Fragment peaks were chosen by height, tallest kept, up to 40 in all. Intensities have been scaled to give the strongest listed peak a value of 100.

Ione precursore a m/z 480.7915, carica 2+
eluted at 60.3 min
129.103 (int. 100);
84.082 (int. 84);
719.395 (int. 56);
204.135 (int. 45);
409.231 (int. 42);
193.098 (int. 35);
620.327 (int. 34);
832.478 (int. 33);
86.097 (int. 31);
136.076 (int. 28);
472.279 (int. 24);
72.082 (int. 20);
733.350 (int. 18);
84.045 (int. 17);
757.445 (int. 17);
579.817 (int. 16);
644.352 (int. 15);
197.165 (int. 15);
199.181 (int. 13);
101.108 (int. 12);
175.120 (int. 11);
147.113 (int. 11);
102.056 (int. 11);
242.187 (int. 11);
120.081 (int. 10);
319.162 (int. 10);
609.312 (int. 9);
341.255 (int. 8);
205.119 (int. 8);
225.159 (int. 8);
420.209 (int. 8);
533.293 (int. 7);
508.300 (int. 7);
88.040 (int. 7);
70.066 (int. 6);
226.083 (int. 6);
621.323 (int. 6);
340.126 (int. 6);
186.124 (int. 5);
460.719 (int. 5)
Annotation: 147.113 is y1 +K, 204.135 is y2 +G, 319.162 is y3 +D, 420.209 is y4 +T, 533.293 is y5 +L, 620.327 is y6 +S, 719.395 is y7 +V, 832.478 is y8 +L, 242.187 is b2 +KL, 341.255 is b3 +V, 757.445 is b7, 129.103 is y1-H2O, 186.124 is y2-H2O, 225.159 is b2-NH3, 101.108 is a1, 472.279 is prec-NH3 2+, 72.082 is imm(V), 84.082 is imm(K-NH3), 86.097 is imm(L/I), 88.040 is imm(D)
Candidate: KLVSLTDGK
How sure: 99%
Elemental formula: C42H77N11O14 | Calculated mass: 959.5651 Da | Organism: Saccharomyces cerevisiae | Measured neutral mass: 959.568 Da | Specificity: one end was not made by the enzyme | Stretches of unproven order: none

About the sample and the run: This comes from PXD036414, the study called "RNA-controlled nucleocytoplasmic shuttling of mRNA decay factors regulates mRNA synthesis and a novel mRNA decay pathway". Derived from Saccharomyces cerevisiae. Experimental condition: treatment: anti-FLAG pull-down (bait Xrn1-FLAG); extract: SDS-PAGE in-gel tryptic digest. Peptides were produced with trypsin as the protease. The instrument in this experiment was Q Exactive; ions were fragmented by HCD.